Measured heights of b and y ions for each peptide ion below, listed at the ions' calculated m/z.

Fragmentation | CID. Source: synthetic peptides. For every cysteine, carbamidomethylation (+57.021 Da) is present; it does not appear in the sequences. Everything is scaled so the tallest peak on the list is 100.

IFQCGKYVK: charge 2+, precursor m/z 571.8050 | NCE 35
    246.181 / 5 <y2>
    261.160 / 16 <b2>
    269.173 / 1 <y4 2+>
    297.684 / 1 <y5 2+>
    367.686 / 1 <b6 2+>
    377.699 / 1 <y6 2+>
    389.218 / 8 <b3>
    409.245 / 16 <y3>
    441.729 / 24 <y7 2+>
    449.218 / 2 <b7 2+>
    498.752 / 2 <b8 2+>
    515.263 / 100 <y8 2+>
    537.340 / 3 <y4>
    549.249 / 10 <b4>
    594.361 / 20 <y5>
    606.270 / 2 <b5>
    734.365 / 7 <b6>
    754.392 / 61 <y6>
    882.450 / 63 <y7>
    897.429 / 13 <b7>
    996.497 / 39 <b8>
    1029.519 / 7 <y8>

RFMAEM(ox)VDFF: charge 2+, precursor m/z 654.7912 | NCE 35
    304.177 / 3 <b2>
    313.155 / 14 <y2>
    318.152 / 1 <b5 2+>
    428.182 / 6 <y3>
    435.217 / 5 <b3>
    441.204 / 2 <b7 2+>
    498.717 / 26 <b8 2+>
    506.254 / 11 <b4>
    527.250 / 4 <y4>
    572.252 / 100 <b9 2+>
    635.297 / 9 <b5>
    674.285 / 3 <y5>
    782.332 / 9 <b6>
    803.328 / 7 <y6>
    874.365 / 2 <y7>
    881.401 / 16 <b7>
    996.428 / 34 <b8>
    1005.406 / 1 <y8>
    1143.496 / 19 <b9>
    1152.474 / 1 <y9>

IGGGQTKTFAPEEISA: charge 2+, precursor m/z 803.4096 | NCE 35
    228.134 / 1 <b3>
    285.156 / 1 <b4>
    290.171 / 1 <y3>
    372.206 / 1 <b8 2+>
    413.214 / 1 <b5>
    419.214 / 1 <y4>
    481.259 / 1 <b10 2+>
    514.262 / 2 <b6>
    548.256 / 1 <y5>
    594.306 / 3 <b12 2+>
    597.306 / 1 <y11 2+>
    642.357 / 10 <b7>
    645.309 / 77 <y6>
    658.828 / 49 <b13 2+>
    661.335 / 1 <y12 2+>
    715.370 / 49 <b14 2+>
    716.346 / 18 <y7>
    718.357 / 2 <y14 2+>
    743.405 / 5 <b8>
    746.868 / 3 <y15 2+>
    758.886 / 39 <b15 2+>
    863.415 / 3 <y8>
    890.473 / 21 <b9>
    961.510 / 100 <b10>
    964.462 / 5 <y9>
    1058.563 / 2 <b11>
    1092.557 / 3 <y10>
    1187.605 / 6 <b12>
    1193.605 / 3 <y11>
    1316.648 / 7 <b13>
    1321.663 / 1 <y12>
    1378.685 / 1 <y13>
    1429.732 / 1 <b14>
    1435.706 / 1 <y14>
    1492.728 / 1 <y15>

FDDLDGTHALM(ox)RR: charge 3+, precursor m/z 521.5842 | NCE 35
    166.114 / 1 <y2 2+>
    175.119 / 4 <y1>
    263.103 / 19 <b2>
    296.173 / 1 <y4 2+>
    331.220 / 1 <y2>
    378.130 / 16 <b3>
    400.221 / 2 <y6 2+>
    451.188 / 3 <b8 2+>
    478.255 / 6 <y3>
    479.256 / 36 <y8 2+>
    491.214 / 10 <b4>
    536.769 / 35 <y9 2+>
    543.249 / 1 <b10 2+>
    591.340 / 1 <y4>
    593.311 / 32 <y10 2+>
    606.241 / 5 <b5>
    650.825 / 100 <y11 2+>
    662.377 / 1 <y5>
    663.262 / 1 <b6>
    694.817 / 3 <b12 2+>
    708.338 / 70 <y12 2+>
    764.310 / 1 <b7>
    799.436 / 2 <y6>
    900.483 / 1 <y7>
    901.369 / 1 <b8>
    957.505 / 1 <y8>

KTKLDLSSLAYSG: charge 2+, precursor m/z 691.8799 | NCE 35
    230.150 / 2 <b2>
    326.135 / 14 <y3>
    350.224 / 1 <b6 2+>
    358.245 / 3 <b3>
    393.740 / 1 <b7 2+>
    397.172 / 3 <y4>
    437.256 / 1 <b8 2+>
    471.329 / 6 <b4>
    493.798 / 1 <b9 2+>
    510.256 / 5 <y5>
    529.316 / 13 <b10 2+>
    577.309 / 1 <y11 2+>
    586.356 / 21 <b5>
    597.288 / 38 <y6>
    610.848 / 100 <b11 2+>
    627.832 / 4 <y12 2+>
    654.364 / 60 <b12 2+>
    684.320 / 2 <y7>
    699.440 / 17 <b6>
    786.472 / 19 <b7>
    797.404 / 11 <y8>
    873.504 / 11 <b8>
    912.431 / 1 <y9>
    986.588 / 32 <b9>
    1025.515 / 2 <y10>
    1057.625 / 70 <b10>
    1153.610 / 3 <y11>
    1220.688 / 13 <b11>
    1254.658 / 9 <y12>

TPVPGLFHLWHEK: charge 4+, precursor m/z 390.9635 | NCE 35
    138.410 / 1 <y3 3+>
    147.113 / 3 <y1>
    199.108 / 6 <b2>
    200.436 / 1 <y4 3+>
    207.111 / 1 <y3 2+>
    238.131 / 1 <y5 3+>
    276.155 / 5 <y2>
    283.817 / 4 <y6 3+>
    298.176 / 7 <b3>
    300.150 / 2 <y4 2+>
    332.840 / 11 <y7 3+>
    356.692 / 5 <y5 2+>
    370.535 / 7 <y8 3+>
    413.214 / 2 <y3>
    421.893 / 100 <y10 3+>
    425.222 / 17 <y6 2+>
    425.235 / 17 <b8 2+>
    429.233 / 2 <b11 3+>
    452.250 / 12 <b5>
    454.915 / 35 <y11 3+>
    472.247 / 7 <b12 3+>
    487.266 / 43 <y12 3+>
    498.756 / 39 <y7 2+>
    555.298 / 7 <y8 2+>
    565.334 / 5 <b6>
    574.816 / 1 <b10 2+>
    583.809 / 7 <y9 2+>
    599.294 / 3 <y4>
    632.335 / 80 <y10 2+>
    643.346 / 1 <b11 2+>
    681.870 / 2 <y11 2+>
    712.378 / 4 <y5>
    712.403 / 4 <b7>
    849.437 / 1 <y6>
    849.462 / 1 <b8>
    996.505 / 1 <y7>

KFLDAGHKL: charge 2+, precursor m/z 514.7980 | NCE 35
    260.197 / 10 <y2>
    263.161 / 1 <y5 2+>
    276.171 / 5 <b2>
    288.163 / 1 <b5 2+>
    320.674 / 1 <y6 2+>
    377.216 / 1 <y7 2+>
    385.203 / 3 <b7 2+>
    389.255 / 4 <b3>
    397.256 / 3 <y3>
    449.251 / 100 <b8 2+>
    450.751 / 8 <y8 2+>
    454.277 / 4 <y4>
    504.282 / 20 <b4>
    525.314 / 21 <y5>
    575.319 / 2 <b5>
    632.340 / 2 <b6>
    640.341 / 12 <y6>
    753.425 / 22 <y7>
    769.399 / 34 <b7>
    897.494 / 1 <b8>
    900.494 / 34 <y8>

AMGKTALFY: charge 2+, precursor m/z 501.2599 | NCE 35
    182.081 / 41 <y1>
    203.085 / 18 <b2>
    260.106 / 1 <b3>
    329.150 / 44 <y2>
    337.189 / 1 <b7 2+>
    388.201 / 4 <b4>
    400.221 / 1 <y7 2+>
    410.723 / 13 <b8 2+>
    442.234 / 5 <y3>
    465.741 / 13 <y8 2+>
    489.249 / 1 <b5>
    513.271 / 1 <y4>
    560.286 / 7 <b6>
    614.318 / 4 <y5>
    673.370 / 52 <b7>
    742.413 / 2 <y6>
    799.435 / 96 <y7>
    820.439 / 100 <b8>
    930.475 / 1 <y8>